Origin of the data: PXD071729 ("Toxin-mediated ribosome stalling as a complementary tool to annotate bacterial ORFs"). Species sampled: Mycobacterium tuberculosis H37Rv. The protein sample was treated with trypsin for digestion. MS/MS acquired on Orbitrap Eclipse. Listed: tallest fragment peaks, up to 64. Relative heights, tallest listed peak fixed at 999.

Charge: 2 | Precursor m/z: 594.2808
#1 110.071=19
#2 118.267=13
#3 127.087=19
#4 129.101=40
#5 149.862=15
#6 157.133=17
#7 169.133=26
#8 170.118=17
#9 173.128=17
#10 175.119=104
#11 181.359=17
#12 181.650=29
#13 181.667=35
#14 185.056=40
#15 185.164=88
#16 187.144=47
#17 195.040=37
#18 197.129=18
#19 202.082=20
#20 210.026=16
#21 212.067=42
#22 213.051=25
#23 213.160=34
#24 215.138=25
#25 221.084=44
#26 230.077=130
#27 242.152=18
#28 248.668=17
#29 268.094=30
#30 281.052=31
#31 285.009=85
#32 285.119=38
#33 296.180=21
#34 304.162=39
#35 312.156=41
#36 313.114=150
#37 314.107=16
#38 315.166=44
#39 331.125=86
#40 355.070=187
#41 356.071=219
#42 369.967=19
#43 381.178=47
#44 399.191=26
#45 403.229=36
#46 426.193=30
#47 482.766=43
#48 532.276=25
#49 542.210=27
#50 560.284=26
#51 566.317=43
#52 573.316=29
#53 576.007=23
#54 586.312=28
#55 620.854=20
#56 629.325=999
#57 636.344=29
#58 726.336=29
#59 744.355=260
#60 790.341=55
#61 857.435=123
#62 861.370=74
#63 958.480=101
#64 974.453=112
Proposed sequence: DNTLDPEVER [0.99]
Modifications: none
Molecular formula: C48H78N14O21
Theoretical neutral mass: 1186.5466 Da
Share of listed intensity explained: 57%
Order taken from the database: D1-N2
Ions assigned: 175.119 y1 +R | 304.162 y2 +E | 403.229 y3 +V | 532.276 y4 +E | 629.325 y5 +P | 315.166 y5(2+) | 744.355 y6 +D | 857.435 y7 +L | 958.480 y8 +T | 230.077 b2 +DN | 331.125 b3 +T | 726.336 y6-H2O | 212.067 b2-H2O | 213.051 b2-NH3 | 313.114 b3-H2O | 426.193 b4-H2O | 542.210 b5-NH3 | 202.082 a2 | 187.144 int(TL-CO) | 197.129 int(TL-H2O) | 215.138 int(TL)